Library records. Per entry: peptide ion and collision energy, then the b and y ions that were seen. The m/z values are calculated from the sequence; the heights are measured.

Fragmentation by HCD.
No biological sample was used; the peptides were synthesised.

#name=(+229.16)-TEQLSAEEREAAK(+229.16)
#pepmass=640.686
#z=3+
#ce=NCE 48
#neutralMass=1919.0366
m/e, Abundance, label
331.218, 430, b1
376.276, 579, y1
402.250, 130, y5^2
447.313, 500, y2
460.260, 789, b2
466.772, 150, y6^2
518.350, 390, y3
588.319, 999, b3
610.328, 30, y9^2
637.333, 60, b9^2
647.393, 250, y4
701.403, 330, b4
730.899, 30, y11^2
788.435, 270, b5
859.472, 120, b6
932.536, 30, y6
988.515, 110, b7
1117.557, 40, b8
1219.648, 40, y9

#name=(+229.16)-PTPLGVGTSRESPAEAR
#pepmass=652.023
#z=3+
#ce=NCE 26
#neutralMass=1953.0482
m/e, Abundance, label
175.119, 430, y1
246.156, 979, y2
428.271, 210, b2
458.236, 20, y8^2
501.752, 20, y9^2
543.289, 150, y5
598.353, 90, b10^2
630.321, 300, y6
638.407, 80, b4
662.875, 60, b11^2
695.429, 300, b5
706.391, 150, b12^2
715.373, 50, y14^2
759.363, 170, y7
763.900, 280, y15^2
790.436, 200, b14^2
794.497, 110, b6
814.424, 100, y16^2
851.519, 80, b7
854.957, 999, b15^2
890.476, 280, b16^2
952.567, 40, b8

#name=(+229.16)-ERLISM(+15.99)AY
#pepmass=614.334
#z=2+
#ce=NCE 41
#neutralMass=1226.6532
m/e, Abundance, label
182.081, 999, y1
253.118, 310, y2
359.213, 190, b1
371.245, 190, b4^2
414.761, 551, b5^2
488.278, 172, b6^2
515.314, 190, b2
523.797, 52, b7^2
628.398, 121, b3
741.482, 138, b4
828.514, 276, b5

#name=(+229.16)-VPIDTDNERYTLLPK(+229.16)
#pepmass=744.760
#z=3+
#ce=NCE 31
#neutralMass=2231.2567
m/e, Abundance, label
329.239, 666, b1
473.328, 333, y2
560.358, 95, y7^2
586.413, 48, y3
635.335, 48, b9^2
654.402, 190, b4
681.901, 333, y9^2
739.414, 95, y10^2
789.938, 380, y11^2
870.477, 143, b6
880.475, 48, b13^2
952.520, 999, y14^2

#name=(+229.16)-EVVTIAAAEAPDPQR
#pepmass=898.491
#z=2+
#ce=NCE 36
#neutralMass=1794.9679
m/e, Abundance, label
175.119, 130, y1
359.213, 230, b1
400.230, 999, y3
458.281, 160, b2
557.350, 90, b3
612.310, 10, y5
658.397, 80, b4
683.347, 40, y6
771.481, 40, b5
842.518, 50, b6
913.556, 30, b7
954.464, 10, y9
984.593, 20, b8
1025.501, 20, y10
1113.635, 20, b9
1239.633, 10, y12

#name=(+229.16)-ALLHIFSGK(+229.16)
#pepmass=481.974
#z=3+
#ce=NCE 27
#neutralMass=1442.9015
m/e, Abundance, label
332.721, 999, b4^2
334.202, 20, y4^2
376.276, 20, y1
389.263, 390, b5^2
390.744, 20, y5^2
414.291, 20, b2
433.297, 140, y2
459.274, 20, y6^2
462.797, 130, b6^2
506.313, 50, b7^2
520.329, 380, y3
527.375, 230, b3
664.434, 200, b4
667.398, 529, y4
780.482, 80, y5

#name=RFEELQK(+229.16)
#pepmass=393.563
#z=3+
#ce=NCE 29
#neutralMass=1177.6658
m/e, Abundance, label
252.671, 20, y2^2
304.177, 110, b2
376.276, 739, y1
433.219, 290, b3
504.334, 490, y2
562.262, 999, b4
617.418, 20, y3
675.346, 180, b5

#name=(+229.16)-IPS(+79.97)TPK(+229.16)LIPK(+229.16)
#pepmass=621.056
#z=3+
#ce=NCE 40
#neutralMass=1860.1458
m/e, Abundance, label
237.168, 10, y2^2
343.254, 999, b1
376.276, 170, y1
440.307, 10, b2
473.328, 979, y2
528.881, 20, y5^2
577.407, 380, y6^2
586.413, 150, y3
627.931, 110, y7^2
699.497, 70, y4
1056.755, 10, y5

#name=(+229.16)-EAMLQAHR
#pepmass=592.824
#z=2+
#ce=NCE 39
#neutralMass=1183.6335
m/e, Abundance, label
175.119, 999, y1
312.178, 100, y2
359.213, 330, b1
383.215, 80, y3
430.250, 250, b2
505.768, 50, b7^2
511.274, 80, y4
561.290, 549, b3
624.358, 80, y5
674.374, 390, b4
755.398, 120, y6
802.433, 619, b5
826.435, 350, y7
873.470, 480, b6
1010.529, 170, b7

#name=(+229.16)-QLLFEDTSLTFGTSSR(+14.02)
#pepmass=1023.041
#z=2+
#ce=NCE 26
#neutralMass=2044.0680
m/e, Abundance, label
189.135, 220, y1
358.229, 809, b1
471.313, 749, b2
521.268, 170, y5
584.397, 869, b3
668.336, 140, y6
731.465, 430, b4
769.384, 240, y7
860.508, 400, b5
969.500, 150, y9
975.535, 999, b6
1070.548, 969, y10
1076.583, 170, b7
1163.615, 110, b8
1185.575, 380, y11
1276.699, 140, b9
1314.617, 330, y12
1377.746, 110, b10
1461.686, 559, y13
1574.770, 300, y14
1687.854, 280, y15